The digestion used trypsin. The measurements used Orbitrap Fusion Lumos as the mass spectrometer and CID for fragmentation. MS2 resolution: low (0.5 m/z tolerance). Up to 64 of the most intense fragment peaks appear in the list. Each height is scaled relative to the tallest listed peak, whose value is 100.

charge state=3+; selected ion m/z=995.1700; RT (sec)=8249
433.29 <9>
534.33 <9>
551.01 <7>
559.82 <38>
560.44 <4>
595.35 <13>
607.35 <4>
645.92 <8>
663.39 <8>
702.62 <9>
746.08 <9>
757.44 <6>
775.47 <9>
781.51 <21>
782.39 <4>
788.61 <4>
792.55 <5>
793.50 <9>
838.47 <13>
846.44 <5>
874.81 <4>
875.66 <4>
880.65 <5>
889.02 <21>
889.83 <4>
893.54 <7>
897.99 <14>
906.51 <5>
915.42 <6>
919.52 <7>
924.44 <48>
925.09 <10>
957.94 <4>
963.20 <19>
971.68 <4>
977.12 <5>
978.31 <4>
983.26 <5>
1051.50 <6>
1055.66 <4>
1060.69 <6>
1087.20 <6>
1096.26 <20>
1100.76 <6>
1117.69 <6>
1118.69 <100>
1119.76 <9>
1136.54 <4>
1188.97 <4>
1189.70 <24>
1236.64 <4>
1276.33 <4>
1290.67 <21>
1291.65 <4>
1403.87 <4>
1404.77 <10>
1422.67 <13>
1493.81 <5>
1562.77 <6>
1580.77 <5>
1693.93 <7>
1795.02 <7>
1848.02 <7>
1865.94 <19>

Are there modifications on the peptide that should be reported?
Yes, modified as follows: a TMT 6/10/11-plex tag on K27.

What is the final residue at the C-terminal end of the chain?
K (lysine).

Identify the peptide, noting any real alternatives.
1. LSSFATSVAEDQSVASLTAPQTEETGK[+229.1629] (0.99)

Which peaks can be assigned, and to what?
1118.69 -> y8+ | 924.44 -> b19-H2O++ | 559.82 -> y8++ | 1189.70 -> y9+ | 1290.67 -> y10+ | 889.02 -> b18-H2O++ | 781.51 -> y13++ | 1096.26 -> y19++ | 1865.94 -> b19+ | 897.99 -> b18++ | 595.35 -> y9++ | 838.47 -> b17-H2O++ | 1422.67 -> b14+ | 702.62 -> y11++ | 1119.76 -> y8+ 13C | 746.08 -> y12++ | 775.47 -> b8-H2O+ or y5-NH3+ | 433.29 -> y2+ | 534.33 -> y3+ | 793.50 -> b8+ | 663.39 -> y4+ | 645.92 -> y10++ | 1795.02 -> b18+ | 893.54 -> y6+ | 1693.93 -> b17+ | 1060.69 -> y18++ | 1087.20 -> y19-H2O++ | 1051.50 -> y18-H2O++ | 1562.77 -> b16-H2O+ | 792.55 -> y5+ | 846.44 -> b9-H2O+ | 1580.77 -> b16+ | 1493.81 -> b15+ | 1188.97 -> y21++ | 1276.33 -> b25++ | 607.35 -> b6+ | 1136.54 -> y20-H2O++ | 1236.64 -> b12+ | 1403.87 -> y11+ | 1291.65 -> y10+ 13C

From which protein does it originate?
Microtubule-associated protein 1A (MAP1A, P78559), residues 838 to 864.

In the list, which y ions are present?
y2, y3, y4, y5, y6, y8, y9, y10, y11, y12, y13, y18, y19 and y21.

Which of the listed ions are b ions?
b6, b8, b12, b14, b15, b16, b17, b18, b19 and b25.